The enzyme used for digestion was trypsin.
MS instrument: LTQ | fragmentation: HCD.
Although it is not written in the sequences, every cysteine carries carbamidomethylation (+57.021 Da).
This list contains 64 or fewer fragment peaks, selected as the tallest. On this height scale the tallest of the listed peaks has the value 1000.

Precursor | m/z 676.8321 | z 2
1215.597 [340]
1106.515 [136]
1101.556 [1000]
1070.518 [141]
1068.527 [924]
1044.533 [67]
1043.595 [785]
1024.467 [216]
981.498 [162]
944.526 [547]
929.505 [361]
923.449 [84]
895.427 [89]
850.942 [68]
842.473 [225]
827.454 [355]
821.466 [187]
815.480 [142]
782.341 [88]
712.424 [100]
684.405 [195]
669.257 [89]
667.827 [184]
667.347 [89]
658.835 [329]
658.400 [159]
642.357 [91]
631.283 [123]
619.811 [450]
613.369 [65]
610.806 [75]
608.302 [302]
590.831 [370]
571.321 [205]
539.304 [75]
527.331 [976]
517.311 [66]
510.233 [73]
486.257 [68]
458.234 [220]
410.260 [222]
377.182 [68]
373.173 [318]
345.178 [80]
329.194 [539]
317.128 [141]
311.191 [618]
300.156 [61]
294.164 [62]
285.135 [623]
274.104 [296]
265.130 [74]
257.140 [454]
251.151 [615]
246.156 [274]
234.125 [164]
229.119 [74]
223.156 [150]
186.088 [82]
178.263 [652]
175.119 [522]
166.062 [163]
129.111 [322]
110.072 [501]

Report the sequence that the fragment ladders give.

The precursor at m/z 676.8321 with charge 2+ has a neutral mass of 1351.650 Da.

Take water plus a proton (19.018) as the start and read the y series from the C-terminus:
y1 175.119: +156.101 = R
y3 329.194: +154.075 = tentatively G + P, order unknown
y4 458.234: +129.040 = E
y5 571.321: +113.087 = L/I
y6 684.405: +113.084 = L/I
y7 821.466: +137.061 = H
y8 981.498: +160.032 = C(+57.02)
y9 1068.527: +87.029 = S
y10 1215.597: +147.070 = F
The gap from the last y ion to the whole peptide (MH+) is 137.06, which corresponds to H

b series, read from the N-terminus, starting from a proton (1.007):
b2 285.135: +284.128 = tentatively F + H, order unknown
b ion 669.257: +384.122 = residues left unassigned
b ion 782.341: +113.084 = L/I
b ion 895.427: +113.086 = L/I
b ion 1024.467: +129.040 = E
How far from the last b ion to MH+ minus water? 310.18 = residues left unassigned

The steps fix HFSCHLLE[154.075 Da]R, where a mass stands for residues that they leave open. Each L may be isoleucine.

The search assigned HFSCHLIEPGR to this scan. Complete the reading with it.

The gap of 154.075 is PG, calculated 154.074.
Total: 1351.646 Da calculated, 1351.650 Da from the precursor.

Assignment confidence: 99%
Fragment assignments: H immonium = 110.07, y1 = 175.12, a2 = 257.14, b2 = 285.14, y3 = 329.19, y4 = 458.23, y5 = 571.32, y10 2+ = 608.30, p-H2O 2+ = 667.83, b5 = 669.26, y6 = 684.41, b6 = 782.34, y7 = 821.47, b7 = 895.43, y8 = 981.50, b8 = 1024.47, y9 = 1068.53, y10 = 1215.60